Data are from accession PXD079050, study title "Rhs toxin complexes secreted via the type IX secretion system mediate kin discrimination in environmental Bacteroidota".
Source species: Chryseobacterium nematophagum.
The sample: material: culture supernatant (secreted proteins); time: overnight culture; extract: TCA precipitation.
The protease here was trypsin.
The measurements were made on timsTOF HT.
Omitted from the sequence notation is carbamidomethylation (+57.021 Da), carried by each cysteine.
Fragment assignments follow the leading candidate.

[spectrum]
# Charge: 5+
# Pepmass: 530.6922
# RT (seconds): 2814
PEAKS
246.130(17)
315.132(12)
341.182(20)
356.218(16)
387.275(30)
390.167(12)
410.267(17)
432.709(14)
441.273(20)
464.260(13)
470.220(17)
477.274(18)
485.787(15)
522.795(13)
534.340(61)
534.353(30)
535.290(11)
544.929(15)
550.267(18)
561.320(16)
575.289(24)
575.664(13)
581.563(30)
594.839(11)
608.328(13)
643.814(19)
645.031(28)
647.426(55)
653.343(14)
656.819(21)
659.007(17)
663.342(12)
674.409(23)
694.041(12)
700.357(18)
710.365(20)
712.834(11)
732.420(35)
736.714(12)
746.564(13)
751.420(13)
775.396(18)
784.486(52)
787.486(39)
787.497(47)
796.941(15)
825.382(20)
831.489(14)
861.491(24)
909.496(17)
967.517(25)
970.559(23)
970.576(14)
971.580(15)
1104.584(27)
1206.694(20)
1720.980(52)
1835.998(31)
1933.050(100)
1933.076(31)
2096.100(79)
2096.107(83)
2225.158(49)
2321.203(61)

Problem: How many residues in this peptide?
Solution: Number of residues: 21.

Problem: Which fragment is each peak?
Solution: {"387.275": "y3 +VIR", "534.340": "y4 +F", "647.426": "y5 +L", "784.486": "y6 +H", "970.559": "y7 +W", "485.787": "y7^2", "1206.694": "y9 +HV", "732.420": "y11^2 +KE", "796.941": "y12^2 +E", "1720.980": "y13 +K", "1835.998": "y14 +D", "1933.050": "y15 +P", "2096.107": "y16 +Y", "2225.158": "y17 +E", "477.274": "y7-17^2", "909.496": "y14-18^2", "341.182": "int PDK", "390.167": "int PEY"}

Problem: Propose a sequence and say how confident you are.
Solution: ITLPEYPDKEKEHVWHLFVIR
Conf.: 99%

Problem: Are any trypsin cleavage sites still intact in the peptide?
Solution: The missed-cleavage count is 2, with no cut after K9 and K11.

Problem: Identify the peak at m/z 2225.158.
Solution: What appears at m/z 2225.158 is y17, namely the last 17 residues (EYPDKEKEHVWHLFVIR), charge 1+.

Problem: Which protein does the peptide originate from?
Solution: DegT/DnrJ/EryC1/StrS family aminotransferase (D1631_01865, A0A3M7TD24), residues 272 to 292; it is shared, with other genes numbering 1.